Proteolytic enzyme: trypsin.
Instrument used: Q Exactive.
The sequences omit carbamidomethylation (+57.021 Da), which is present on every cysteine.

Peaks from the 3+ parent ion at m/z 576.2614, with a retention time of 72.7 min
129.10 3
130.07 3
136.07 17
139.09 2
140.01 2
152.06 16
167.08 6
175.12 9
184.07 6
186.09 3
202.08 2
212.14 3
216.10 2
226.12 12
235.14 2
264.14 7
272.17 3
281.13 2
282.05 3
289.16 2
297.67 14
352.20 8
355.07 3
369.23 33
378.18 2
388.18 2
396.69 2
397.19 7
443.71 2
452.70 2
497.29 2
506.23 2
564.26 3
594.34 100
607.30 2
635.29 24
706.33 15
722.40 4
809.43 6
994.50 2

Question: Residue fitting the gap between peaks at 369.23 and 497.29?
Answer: The gap is 128.06, which matches glutamine (Q), residue mass 128.06.

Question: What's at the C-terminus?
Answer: The residue is arginine (R).

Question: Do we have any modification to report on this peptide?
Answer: Yes, phosphorylation on S3.

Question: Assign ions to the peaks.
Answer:
- y1+, 175.12
- y2+, 272.17
- y3+, 369.23
- y4+, 497.29
- y5+, 594.34
- y5++, 297.67
- y6+, 722.40
- y7+, 809.43
- y9+, 994.50
- b3+, 282.05
- y3-NH3+, 352.20
- y5-NH3++, 289.16
- b3-H3PO4+, 184.07
- b4-H3PO4+, 281.13
- b5-H3PO4+, 378.18
- b6-H3PO4+, 564.26
- b7-H3PO4+, 635.29
- b8-H3PO4+, 706.33
- int AN, 186.09
- int NS, 202.08
- int SQ, 216.10
- int QP, 226.12

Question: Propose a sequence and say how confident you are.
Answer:
  GGS[Phospho]PPWAANSQPQPPR | 99%

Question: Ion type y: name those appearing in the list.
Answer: y1, y2, y3, y4, y5, y6, y7 and y9.